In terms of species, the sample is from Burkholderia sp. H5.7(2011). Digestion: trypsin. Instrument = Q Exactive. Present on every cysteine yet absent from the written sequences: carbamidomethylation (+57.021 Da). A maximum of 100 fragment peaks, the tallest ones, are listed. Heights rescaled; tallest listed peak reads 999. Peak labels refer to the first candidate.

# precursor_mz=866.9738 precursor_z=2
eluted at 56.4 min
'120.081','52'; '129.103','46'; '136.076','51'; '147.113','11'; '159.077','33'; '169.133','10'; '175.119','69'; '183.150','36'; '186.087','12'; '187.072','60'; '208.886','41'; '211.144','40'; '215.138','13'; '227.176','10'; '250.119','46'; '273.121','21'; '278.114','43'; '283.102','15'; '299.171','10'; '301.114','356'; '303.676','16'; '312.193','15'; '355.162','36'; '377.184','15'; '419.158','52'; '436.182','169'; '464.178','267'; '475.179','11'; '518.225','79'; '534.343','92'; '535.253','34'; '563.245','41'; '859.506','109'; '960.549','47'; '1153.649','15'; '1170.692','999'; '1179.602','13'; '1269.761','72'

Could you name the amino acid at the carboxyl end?
Arginine (R).

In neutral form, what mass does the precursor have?
With 1.00728 as the proton mass, (m/z − 1.00728) × 2 = 1731.933 Da.

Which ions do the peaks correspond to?
y10 (1170.692), b3 (301.114), b4 (464.178), a4 (436.182), y7 (859.506), y4 (534.343), y11 (1269.761), y1 (175.119), b2 (187.072), imm F (120.081), imm Y (136.076), y8 (960.549), NY-CO internal (250.119), NY internal (278.114), b5 (563.245), PL internal (211.144), PL-CO internal (183.150), a5 (535.253), a2 (159.077), a3 (273.121), PLT internal (312.193), NYV internal (377.184), b3-H2O (283.102), LT internal (215.138), AN internal (186.087)

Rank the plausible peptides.
DANYVPLTPIDFLVR (confident)

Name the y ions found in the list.
y1, y4, y7, y8, y10 and y11.

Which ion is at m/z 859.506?
Peak m/z 859.506 -> y7: the last 7 residues (PIDFLVR), charge 1+.

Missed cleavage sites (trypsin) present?
The peptide contains none.

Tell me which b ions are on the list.
b2, b3, b4 and b5.